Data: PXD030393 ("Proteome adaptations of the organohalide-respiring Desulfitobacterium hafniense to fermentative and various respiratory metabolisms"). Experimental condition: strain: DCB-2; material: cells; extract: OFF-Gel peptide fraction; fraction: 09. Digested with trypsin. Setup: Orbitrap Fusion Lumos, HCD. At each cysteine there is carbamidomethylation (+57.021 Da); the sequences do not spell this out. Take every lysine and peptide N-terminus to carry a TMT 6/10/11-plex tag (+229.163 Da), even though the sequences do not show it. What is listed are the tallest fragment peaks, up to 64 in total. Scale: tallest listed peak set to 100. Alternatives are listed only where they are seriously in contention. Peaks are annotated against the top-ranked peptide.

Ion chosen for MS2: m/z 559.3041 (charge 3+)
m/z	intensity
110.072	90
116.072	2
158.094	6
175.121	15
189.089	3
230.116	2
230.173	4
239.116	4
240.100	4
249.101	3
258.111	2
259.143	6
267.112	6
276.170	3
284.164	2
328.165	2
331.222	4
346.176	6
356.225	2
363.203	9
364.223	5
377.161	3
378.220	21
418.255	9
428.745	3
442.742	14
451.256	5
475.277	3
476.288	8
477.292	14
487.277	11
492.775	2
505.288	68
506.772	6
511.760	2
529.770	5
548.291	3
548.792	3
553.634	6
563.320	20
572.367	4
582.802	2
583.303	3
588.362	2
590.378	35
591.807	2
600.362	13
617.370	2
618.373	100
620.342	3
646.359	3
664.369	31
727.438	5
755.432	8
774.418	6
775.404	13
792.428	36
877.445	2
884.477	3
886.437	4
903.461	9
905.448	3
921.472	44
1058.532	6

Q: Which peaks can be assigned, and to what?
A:
175.12 y1
276.17 y2
363.20 y3
476.29 y4
563.32 y5
664.37 y6
792.43 y7
921.47 y8
1058.53 y9
529.77 y9^2
331.22 b1
418.26 b2
505.29 b3
618.37 b4
755.43 b5
378.22 b5^2
884.48 b6
442.74 b6^2
506.77 b7^2
158.09 y1-17
259.14 y2-17
346.18 y3-17
646.36 y6-18
774.42 y7-18
775.40 y7-17
903.46 y8-18
487.28 b3-18
600.36 b4-18
548.29 b8-18^2
591.81 b9-18^2
477.29 a3
590.38 a4
727.44 a5
553.63 p-17^3
189.09 internal TS
230.12 internal QT
239.12 internal HE-28
240.10 internal EQ-18
249.10 internal HE-18
258.11 internal EQ
267.11 internal HE
110.07 imm(H)
230.17 tag ion
548.79 b8-18^2 isotope

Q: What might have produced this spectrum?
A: TSSLHEQTSLSTR
Conf.: 0.99
Competing matches: none in contention

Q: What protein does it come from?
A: Putative transcriptional regulator, PucR family (Dhaf_0789, B8FWW7), residues 3 to 15.

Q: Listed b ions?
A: b1, b2, b3, b4, b5, b6 and b7.

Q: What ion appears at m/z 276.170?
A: m/z 276.170: y2, the last 2 residues (TR), charge 1+.

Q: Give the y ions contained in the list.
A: y1, y2, y3, y4, y5, y6, y7, y8 and y9.